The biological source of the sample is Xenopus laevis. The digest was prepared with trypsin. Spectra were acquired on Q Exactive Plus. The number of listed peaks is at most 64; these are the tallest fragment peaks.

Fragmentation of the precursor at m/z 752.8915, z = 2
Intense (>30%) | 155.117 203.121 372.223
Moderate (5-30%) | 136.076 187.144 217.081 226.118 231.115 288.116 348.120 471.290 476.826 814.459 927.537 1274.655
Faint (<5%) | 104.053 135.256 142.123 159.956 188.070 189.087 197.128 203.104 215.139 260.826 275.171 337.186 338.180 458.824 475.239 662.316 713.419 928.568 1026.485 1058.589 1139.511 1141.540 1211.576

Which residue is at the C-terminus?
That is lysine (K).

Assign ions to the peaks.
275.171 (y2), 372.223 (y3), 471.290 (y4), 713.419 (y6), 814.459 (y7), 927.537 (y8), 1058.589 (y9), 1274.655 (y11), 231.115 (b2), 203.121 (a2), 187.144 (LT-28 internal), 189.087 (SE-28 internal), 197.128 (VP internal), 215.139 (LT internal), 217.081 (SE internal), 226.118 (PQ internal), 348.120 (MSE internal), 104.053 (immonium M)

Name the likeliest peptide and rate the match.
{"VMSEMLTELVPQK": "very high"}

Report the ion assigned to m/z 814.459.
The peak at m/z 814.459 belongs to y7, i.e. the last 7 residues (TELVPQK), charge 1+.

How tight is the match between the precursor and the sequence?
The calculated m/z comes out at 752.8911, for an error of +0.5 ppm.